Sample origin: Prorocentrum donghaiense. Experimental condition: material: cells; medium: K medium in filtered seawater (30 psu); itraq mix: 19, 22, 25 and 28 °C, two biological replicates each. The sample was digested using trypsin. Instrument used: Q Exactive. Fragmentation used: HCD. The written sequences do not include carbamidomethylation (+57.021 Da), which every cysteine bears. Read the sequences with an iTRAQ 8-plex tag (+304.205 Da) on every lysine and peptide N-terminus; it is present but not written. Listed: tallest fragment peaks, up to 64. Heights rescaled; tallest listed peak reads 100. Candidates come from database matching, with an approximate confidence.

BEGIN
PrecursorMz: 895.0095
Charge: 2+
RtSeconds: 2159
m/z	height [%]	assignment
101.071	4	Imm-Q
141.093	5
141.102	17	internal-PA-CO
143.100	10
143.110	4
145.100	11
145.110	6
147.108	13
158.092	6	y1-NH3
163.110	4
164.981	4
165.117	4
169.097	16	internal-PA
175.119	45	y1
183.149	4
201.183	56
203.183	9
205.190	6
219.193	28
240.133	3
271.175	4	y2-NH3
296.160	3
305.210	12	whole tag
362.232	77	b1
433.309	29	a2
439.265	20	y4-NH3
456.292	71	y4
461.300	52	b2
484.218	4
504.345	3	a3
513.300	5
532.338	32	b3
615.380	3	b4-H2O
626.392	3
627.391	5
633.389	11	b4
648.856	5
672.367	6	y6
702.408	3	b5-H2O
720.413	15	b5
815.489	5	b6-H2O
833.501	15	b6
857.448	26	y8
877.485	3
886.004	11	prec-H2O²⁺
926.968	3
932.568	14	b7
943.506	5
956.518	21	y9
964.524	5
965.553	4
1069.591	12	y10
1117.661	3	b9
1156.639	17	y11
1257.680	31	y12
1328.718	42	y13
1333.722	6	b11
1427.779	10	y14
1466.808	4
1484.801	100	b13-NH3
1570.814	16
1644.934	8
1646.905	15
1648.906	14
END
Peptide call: GVATSLVGQSEPALR (very strong, 99%)
Mods: only the fixed ones | Molecular formula: C70[13C]7H133N22[15N]O25 | Intensity explained: 73% | Bonds covered: 10 of 14 | Protein match: Helicase C-terminal domain-containing protein (PCOR1329_LOCUS13527, A0ABN9QNM0) | Location: 198-212 | Precursor neutral mass: 1788.004 Da | Order not shown by the fragments: G8-Q9, S10-E11, P12-L14